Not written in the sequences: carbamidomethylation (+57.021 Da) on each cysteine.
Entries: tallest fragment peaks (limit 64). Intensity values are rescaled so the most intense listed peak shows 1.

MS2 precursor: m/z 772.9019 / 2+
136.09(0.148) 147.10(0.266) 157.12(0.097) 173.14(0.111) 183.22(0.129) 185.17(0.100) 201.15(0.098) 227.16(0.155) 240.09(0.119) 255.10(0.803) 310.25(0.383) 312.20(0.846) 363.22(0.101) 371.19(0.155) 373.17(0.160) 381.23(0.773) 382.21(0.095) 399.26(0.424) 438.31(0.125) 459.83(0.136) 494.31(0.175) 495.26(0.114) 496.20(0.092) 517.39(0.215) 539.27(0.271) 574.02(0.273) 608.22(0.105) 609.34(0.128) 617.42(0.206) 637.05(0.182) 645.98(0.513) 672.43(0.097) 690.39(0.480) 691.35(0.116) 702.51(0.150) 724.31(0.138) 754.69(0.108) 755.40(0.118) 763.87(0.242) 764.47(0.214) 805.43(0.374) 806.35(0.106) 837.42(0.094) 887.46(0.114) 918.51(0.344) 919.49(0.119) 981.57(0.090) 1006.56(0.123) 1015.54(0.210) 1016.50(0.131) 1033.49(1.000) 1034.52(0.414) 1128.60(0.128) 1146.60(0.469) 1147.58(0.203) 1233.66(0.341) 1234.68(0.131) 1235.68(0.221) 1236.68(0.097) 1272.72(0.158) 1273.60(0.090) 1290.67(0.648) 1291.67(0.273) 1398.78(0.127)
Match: [Formyl]-LLGSIEIDHTQYK
Probability: 0.90
Chemical formula: C69H109N17O23
Monoisotopic mass: 1543.7882 Da
Precursor error: +0.7 ppm
Matched intensity: 71%
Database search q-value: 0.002
Protein match: Myosin-4 (MYH4, Q9Y623)
Residues: 749-761
Species: Homo sapiens
Order not fixed by the main ion series: E6-H9
Ion assignments: 1033.49: y8, 312.20: b3, 255.10: b2, 381.23: b4-H2O, 1290.67: y11, 645.98: y11^2, 1146.60: y9, 399.26: b4, 1034.52: y8 isotope, 310.25: y2, 1233.66: y10, 1291.67: y11 isotope, 574.02: y9^2, 539.27: y4, 147.10: y1, 763.87: precursor-H2O^2, 1235.68: b11, 517.39: y8^2, 1015.54: y8-H2O, 617.42: y10^2, 1147.58: y9 isotope, 494.31: b5-H2O, 371.19: a4, 227.16: a2, 702.51: y12^2, 136.09: Imm-Y, 1234.68: y10 isotope, 1128.60: y9-H2O, 1398.78: b12, 438.31: y3, 1006.56: b9, 887.46: y7-NH3, 1236.68: b11 isotope, 382.21: b4-H2O isotope

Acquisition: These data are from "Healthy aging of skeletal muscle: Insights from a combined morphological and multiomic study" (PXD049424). The sample was prepared from Homo sapiens. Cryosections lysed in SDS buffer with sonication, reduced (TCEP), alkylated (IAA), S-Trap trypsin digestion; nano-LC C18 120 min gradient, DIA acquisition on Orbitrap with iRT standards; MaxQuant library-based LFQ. Experimental condition: material: skeletal muscle biopsy; clinical group: healthy (no neuromuscular disorder); extract: whole tissue protein lysate, tryptic digest. The digesting enzyme was trypsin. Fragmentation by HCD; spectra measured on Orbitrap Fusion Lumos. The fragment scans are low resolution (about ±0.5 m/z).